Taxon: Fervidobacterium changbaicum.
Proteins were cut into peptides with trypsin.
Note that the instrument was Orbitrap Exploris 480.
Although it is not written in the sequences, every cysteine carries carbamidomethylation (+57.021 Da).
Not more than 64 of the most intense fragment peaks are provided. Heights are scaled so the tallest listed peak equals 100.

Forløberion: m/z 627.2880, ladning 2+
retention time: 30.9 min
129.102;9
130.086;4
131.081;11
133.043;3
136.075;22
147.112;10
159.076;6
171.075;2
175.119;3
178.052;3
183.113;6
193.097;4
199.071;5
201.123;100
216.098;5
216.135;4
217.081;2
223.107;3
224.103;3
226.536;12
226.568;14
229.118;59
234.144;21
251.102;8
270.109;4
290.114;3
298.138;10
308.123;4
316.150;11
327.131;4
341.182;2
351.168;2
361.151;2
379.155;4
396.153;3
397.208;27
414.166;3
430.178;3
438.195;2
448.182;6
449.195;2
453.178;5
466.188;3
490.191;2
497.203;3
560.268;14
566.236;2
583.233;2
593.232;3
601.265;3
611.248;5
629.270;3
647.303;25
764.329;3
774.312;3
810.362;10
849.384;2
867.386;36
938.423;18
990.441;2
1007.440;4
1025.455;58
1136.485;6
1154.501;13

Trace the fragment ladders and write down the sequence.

Neutral precursor mass: 1252.561 Da, from m/z 627.2880 at charge 2+.

Stepping through the y ions from the C-terminus, beginning from water plus a proton (19.018):
y1 147.112: +128.094 = K
y2 234.144: +87.032 = S
y3 397.208: +163.064 = Y
y4 560.268: +163.060 = Y
y5 647.303: +87.035 = S
y6 810.362: +163.059 = Y
y7 867.386: +57.024 = G
y8 938.423: +71.037 = A
y9 1025.455: +87.032 = S
y10 1154.501: +129.046 = E
End of the y ladder to MH+: 99.07 = V

Here is the b series, read from the N-terminus and starting from a proton (1.007):
b2 229.118: +228.111 = possibly D + L/I, or E + V, or M + P
b3 316.150: +87.032 = S

So the match is VESAGYSYYSK, and its mass works out to 1252.561 Da.

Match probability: 99%
Fragment matches:
| m/z | ion |
|---|---|
| 129.102 | y1-H2O |
| 130.086 | y1-NH3 |
| 131.081 | internal-SA-CO |
| 136.075 | immonium Y |
| 147.112 | y1 |
| 159.076 | internal-SA |
| 199.071 | internal-ES-H2O |
| 201.123 | a2 |
| 216.098 | internal-SAG |
| 216.135 | y2-H2O |
| 217.081 | internal-ES |
| 223.107 | internal-YS-CO |
| 229.118 | b2 |
| 234.144 | y2 |
| 251.102 | internal-YS |
| 290.114 | internal-GYS-H2O |
| 298.138 | b3-H2O |
| 308.123 | internal-GYS |
| 316.150 | b3 |
| 327.131 | internal-YY |
| 396.153 | internal-YSY-H2O |
| 397.208 | y3 |
| 414.166 | internal-YSY |
| 560.268 | y4 |
| 647.303 | y5 |
| 810.362 | y6 |
| 867.386 | y7 |
| 938.423 | y8 |
| 1007.440 | y9-H2O |
| 1025.455 | y9 |
| 1136.485 | y10-H2O |
| 1154.501 | y10 |